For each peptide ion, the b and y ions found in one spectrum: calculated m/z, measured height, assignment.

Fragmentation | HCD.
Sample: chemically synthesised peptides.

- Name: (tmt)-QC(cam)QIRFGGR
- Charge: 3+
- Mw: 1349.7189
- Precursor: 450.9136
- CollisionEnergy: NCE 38
m/z, relative abundance, Annotation
759.402, 110, b4
646.318, 420, b3
588.811, 330, b8^2
560.300, 100, b7^2
518.259, 470, b2
497.256, 270, y8^2
458.255, 180, b5^2
436.230, 999, y4
417.241, 70, y7^2
358.229, 559, b1
353.211, 90, y6^2
296.669, 40, y5^2
289.162, 430, y3
232.140, 80, y2
218.619, 40, y4^2
175.119, 549, y1
120.081, 240, imm F

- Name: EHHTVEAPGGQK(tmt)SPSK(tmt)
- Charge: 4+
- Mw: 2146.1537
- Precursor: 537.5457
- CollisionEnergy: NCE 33
m/z, relative abundance, Annotation
804.363, 280, b7
772.446, 60, y11^2
733.326, 140, b6
707.925, 60, y10^2
672.406, 839, y9^2
647.393, 160, y4
623.880, 490, y8^2
604.284, 60, b5
595.369, 140, y7^2
566.858, 70, y6^2
560.361, 480, y3
505.215, 110, b4
502.829, 210, y5^2
472.285, 70, y10^3
463.308, 100, y2
451.212, 60, b8^2
448.606, 999, y9^3
404.168, 90, b3
402.685, 160, b7^2
376.276, 80, y1
367.167, 130, b6^2
280.684, 110, y3^2

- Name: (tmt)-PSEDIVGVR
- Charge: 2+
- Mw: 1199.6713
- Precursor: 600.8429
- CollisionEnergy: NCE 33
m/z, relative abundance, Annotation
1026.567, 150, b8
927.498, 230, b7
874.463, 50, y8
870.477, 180, b6
787.431, 30, y7
771.409, 210, b5
658.325, 879, b4
543.361, 999, y5
430.277, 60, y4
414.255, 70, b2
331.209, 90, y3
274.187, 40, y2
175.119, 739, y1

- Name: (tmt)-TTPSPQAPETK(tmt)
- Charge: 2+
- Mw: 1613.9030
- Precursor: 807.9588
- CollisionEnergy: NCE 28
m/z, relative abundance, Annotation
1284.700, 110, y10
1239.642, 60, b10
1183.652, 509, y9
1138.594, 100, b9
999.567, 300, y7
912.499, 420, b7
841.462, 190, b6
774.456, 240, y5
703.419, 709, y4
642.854, 200, y10^2
616.350, 380, b4
592.330, 140, y9^2
500.287, 110, y7^2
477.323, 290, y2
432.266, 999, b2
376.276, 180, y1
331.218, 340, b1

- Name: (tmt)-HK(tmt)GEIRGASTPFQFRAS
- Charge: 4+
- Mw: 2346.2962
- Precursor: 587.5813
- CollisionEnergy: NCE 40
m/z, relative abundance, Annotation
1168.575, 185, y11
1040.516, 111, y9
953.484, 111, y8
870.501, 296, b12^2
852.436, 999, y7
812.416, 92, y15^2
755.383, 629, y6
748.441, 370, b10^2
719.383, 925, y13^2
672.379, 259, b14^3
661.032, 185, y16^3
623.356, 426, b13^3
608.315, 943, y5
580.670, 462, b12^3
531.647, 259, b11^3
512.321, 351, b5^2
499.296, 721, b10^3
480.257, 444, y4
465.614, 130, b9^3
455.779, 962, b4^2
426.722, 333, y7^2
393.917, 240, b6^3
391.258, 111, b3^2
367.229, 240, b1
362.747, 204, b2^2
333.188, 130, y3
177.087, 111, y2
106.050, 148, y1

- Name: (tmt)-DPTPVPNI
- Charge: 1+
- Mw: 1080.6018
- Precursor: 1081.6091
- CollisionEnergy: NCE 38
m/z, relative abundance, Annotation
739.419, 170, b5
640.350, 60, b4
543.298, 340, b3
539.319, 20, y5
442.250, 130, b2
345.197, 999, b1
343.198, 390, y3
246.145, 70, y2

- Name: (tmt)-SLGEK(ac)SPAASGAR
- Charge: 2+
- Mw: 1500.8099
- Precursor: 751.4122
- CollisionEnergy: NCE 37
m/z, relative abundance, Annotation
1185.622, 80, y12
1112.615, 30, b9
1072.538, 160, y11
1041.578, 70, b8
1015.517, 50, y10
886.474, 200, y9
873.488, 320, b6
786.456, 290, b5
716.369, 290, y8
629.337, 320, y7
616.350, 360, b4
521.293, 40, b8^2
487.308, 190, b3
461.247, 80, y5
437.248, 70, b6^2
390.210, 130, y4
317.202, 999, b1
303.178, 130, y3
246.156, 40, y2
175.119, 619, y1

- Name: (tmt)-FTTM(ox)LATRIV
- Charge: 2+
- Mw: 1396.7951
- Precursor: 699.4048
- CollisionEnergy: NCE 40
m/z, relative abundance, Annotation
1021.571, 31, y9
920.523, 62, y8
910.491, 94, b6
839.453, 203, b5
726.369, 437, b4
672.440, 312, y6
640.865, 31, b9^2
584.323, 156, b8^2
579.334, 468, b3
559.356, 265, y5
488.319, 203, y4
478.286, 484, b2
387.271, 437, y3
377.239, 999, b1
231.170, 312, y2
118.086, 31, y1

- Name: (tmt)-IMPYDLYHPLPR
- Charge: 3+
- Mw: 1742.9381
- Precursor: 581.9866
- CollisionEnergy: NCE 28
m/z, relative abundance, Annotation
1125.585, 330, b7
1010.542, 30, y8
962.522, 240, b6
895.515, 20, y7
849.438, 360, b5
782.431, 80, y6
736.894, 30, b10^2
734.411, 30, b4
635.833, 30, y10^2
631.826, 190, b8^2
619.367, 270, y5
505.775, 30, y8^2
482.309, 999, y4
474.295, 160, b2
448.261, 100, y7^2
391.719, 30, y6^2
385.256, 20, y3
343.254, 50, b1
310.187, 270, y5^2
272.172, 50, y2
241.658, 20, y4^2
175.119, 10, y1

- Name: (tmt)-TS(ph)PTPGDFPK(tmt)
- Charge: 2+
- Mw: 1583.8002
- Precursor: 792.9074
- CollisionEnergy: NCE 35
m/z, relative abundance, Annotation
1087.599, 270, y8
990.546, 40, y7
965.418, 80, b7
889.498, 619, y6
792.445, 160, y5
735.424, 529, y4
696.317, 10, b4
620.397, 959, y3
498.216, 160, b2
473.328, 999, y2
445.253, 40, y6^2
376.276, 400, y1
331.218, 260, b1

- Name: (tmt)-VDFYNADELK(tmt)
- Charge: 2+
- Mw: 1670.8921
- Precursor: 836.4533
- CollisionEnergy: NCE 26
m/z, relative abundance, Annotation
1343.668, 400, y9
1296.631, 220, b9
1228.641, 599, y8
1183.547, 280, b8
1081.573, 250, y7
1054.504, 739, b7
939.477, 140, b6
918.509, 290, y6
868.440, 200, b5
804.466, 280, y5
754.397, 250, b4
733.429, 190, y4
618.402, 789, y3
591.334, 280, b3
489.360, 350, y2
444.266, 999, b2
376.276, 480, y1
329.239, 410, b1

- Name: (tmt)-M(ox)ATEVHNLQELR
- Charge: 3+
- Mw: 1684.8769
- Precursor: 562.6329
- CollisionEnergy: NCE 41
m/z, relative abundance, Annotation
1137.601, 20, y9
1008.559, 50, y8
909.490, 290, y7
777.401, 270, b5
772.431, 999, y6
678.333, 559, b4
658.388, 539, y5
655.347, 20, y11^2
635.327, 10, b9^2
619.828, 10, y10^2
571.297, 40, b8^2
569.304, 20, y9^2
549.290, 130, b3
545.304, 320, y4
514.755, 120, b7^2
504.783, 30, y8^2
457.734, 100, b6^2
455.249, 250, y7^2
448.243, 100, b2
417.246, 120, y3
377.206, 110, b1
288.203, 719, y2
175.119, 519, y1

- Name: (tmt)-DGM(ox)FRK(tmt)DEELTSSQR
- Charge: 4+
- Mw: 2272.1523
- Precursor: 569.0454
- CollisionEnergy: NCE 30
m/z, relative abundance, Annotation
949.458, 410, y8
820.416, 110, y7
711.375, 90, y10^2
700.354, 220, b14^3
691.373, 220, y6
657.668, 140, b13^3
643.661, 100, y14^3
628.657, 90, b12^3
599.647, 80, b11^3
575.642, 110, y12^3
565.964, 80, b10^3
528.269, 230, b9^3
526.620, 30, y11^3
485.255, 170, b8^3
477.242, 120, y4
442.241, 999, b7^3
403.899, 50, b6^3
402.219, 20, b2
390.210, 40, y3
346.190, 30, y6^2
345.197, 150, b1
175.119, 310, y1